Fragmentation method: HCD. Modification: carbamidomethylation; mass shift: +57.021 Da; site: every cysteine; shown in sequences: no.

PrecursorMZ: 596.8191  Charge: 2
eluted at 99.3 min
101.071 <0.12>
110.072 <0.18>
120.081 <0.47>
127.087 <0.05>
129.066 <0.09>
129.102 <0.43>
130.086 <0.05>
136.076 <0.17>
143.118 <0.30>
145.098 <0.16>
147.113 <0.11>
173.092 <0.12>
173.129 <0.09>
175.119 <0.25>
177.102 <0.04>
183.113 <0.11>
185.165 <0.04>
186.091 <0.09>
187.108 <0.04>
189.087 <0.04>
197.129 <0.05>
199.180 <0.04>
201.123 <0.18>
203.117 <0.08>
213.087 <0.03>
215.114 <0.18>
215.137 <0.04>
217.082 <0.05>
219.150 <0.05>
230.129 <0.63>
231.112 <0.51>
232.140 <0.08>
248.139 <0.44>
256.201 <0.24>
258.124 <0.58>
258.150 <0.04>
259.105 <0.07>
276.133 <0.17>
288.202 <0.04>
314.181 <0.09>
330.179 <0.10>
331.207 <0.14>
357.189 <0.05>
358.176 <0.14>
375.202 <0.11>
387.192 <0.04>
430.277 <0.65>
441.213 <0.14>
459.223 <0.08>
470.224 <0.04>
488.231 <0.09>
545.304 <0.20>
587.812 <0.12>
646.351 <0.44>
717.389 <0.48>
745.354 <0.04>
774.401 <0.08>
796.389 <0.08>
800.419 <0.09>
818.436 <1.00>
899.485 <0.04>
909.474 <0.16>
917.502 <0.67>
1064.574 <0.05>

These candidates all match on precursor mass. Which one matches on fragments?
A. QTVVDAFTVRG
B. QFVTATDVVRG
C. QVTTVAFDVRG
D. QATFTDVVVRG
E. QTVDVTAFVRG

Which one? B, QFVTATDVVRG. Series b and y, matched ions: 3 for A, 11 for B, 3 for C, 4 for D and 3 for E.

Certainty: 0.99
Annotation:
a1 101.071
imm F 120.081
int(TA-CO) 145.098
int(TA) 173.092
int(VT-CO) 173.129
int(VT-H2O) 183.113
int(TD-CO) 189.087
int(VT) 201.123
y2-NH3 215.114
int(TD) 217.082
y2 232.140
a2 248.139
b2-H2O 258.124
b2-NH3 259.105
b2 276.133
y3-NH3 314.181
y3 331.207
b3-H2O 357.189
b3-NH3 358.176
b3 375.202
y4 430.277
b4-NH3 459.223
y5 545.304
prec-H2O++ 587.812
y6 646.351
y7 717.389
b7-H2O 745.354
y8-H2O 800.419
y8 818.436
y9-H2O 899.485
y9 917.502
y10 1064.574